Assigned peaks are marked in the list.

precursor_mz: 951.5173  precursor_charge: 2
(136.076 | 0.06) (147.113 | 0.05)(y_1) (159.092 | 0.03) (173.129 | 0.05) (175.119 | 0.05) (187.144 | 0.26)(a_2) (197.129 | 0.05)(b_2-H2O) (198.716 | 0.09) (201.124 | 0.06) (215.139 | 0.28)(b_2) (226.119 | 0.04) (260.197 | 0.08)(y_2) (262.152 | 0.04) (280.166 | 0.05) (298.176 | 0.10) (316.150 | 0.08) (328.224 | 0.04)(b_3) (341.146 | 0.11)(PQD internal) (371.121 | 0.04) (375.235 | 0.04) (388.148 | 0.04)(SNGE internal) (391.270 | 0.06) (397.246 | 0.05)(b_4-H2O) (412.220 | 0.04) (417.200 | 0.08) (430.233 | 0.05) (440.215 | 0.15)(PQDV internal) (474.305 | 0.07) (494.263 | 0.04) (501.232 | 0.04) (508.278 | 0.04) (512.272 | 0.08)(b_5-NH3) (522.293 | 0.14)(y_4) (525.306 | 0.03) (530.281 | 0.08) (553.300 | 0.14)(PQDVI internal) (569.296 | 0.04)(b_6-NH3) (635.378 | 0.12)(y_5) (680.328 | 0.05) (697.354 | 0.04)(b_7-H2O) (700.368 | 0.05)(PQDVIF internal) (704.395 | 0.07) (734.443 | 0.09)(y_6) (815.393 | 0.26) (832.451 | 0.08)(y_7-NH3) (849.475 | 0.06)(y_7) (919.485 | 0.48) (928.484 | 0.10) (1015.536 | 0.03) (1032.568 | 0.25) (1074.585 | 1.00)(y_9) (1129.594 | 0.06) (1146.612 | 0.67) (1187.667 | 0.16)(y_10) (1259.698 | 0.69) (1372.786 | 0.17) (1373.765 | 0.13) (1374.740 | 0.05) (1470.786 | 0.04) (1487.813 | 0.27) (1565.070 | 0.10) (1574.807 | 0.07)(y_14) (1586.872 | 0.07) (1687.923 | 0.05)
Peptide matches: {"TLISNGEIPQDVIFDIK": "99%"}
Formula: C86H140N20O28; Calculated monoisotopic mass: 1901.0146 Da; Mass error: +2.9 ppm; Protein: Transcription termination/antitermination protein NusG (nusG, A0A0B7GX15); Protein positions: 24-40; Order not fixed by the main ion series: T1-L2, S4-E7, P9-Q10, F14-D15
Probable co-eluting peptide: ITTVDILNLSQTEVLSR (2+, m/z 951.53): y_1 175.119, y_2 262.152, y_3 375.235, y_4 474.305, b_5 530.281, y_6 704.395, y_8 919.485, y_9 1032.568, y_10 1146.612, y_11 1259.698, y_12 1372.786, y_13 1487.813, y_14 1586.872, y_15 1687.923

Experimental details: Sample conditions: organism: Treponema phagedenis; material: cell pellet. Proteolytic enzyme: trypsin. Data were collected on Q Exactive.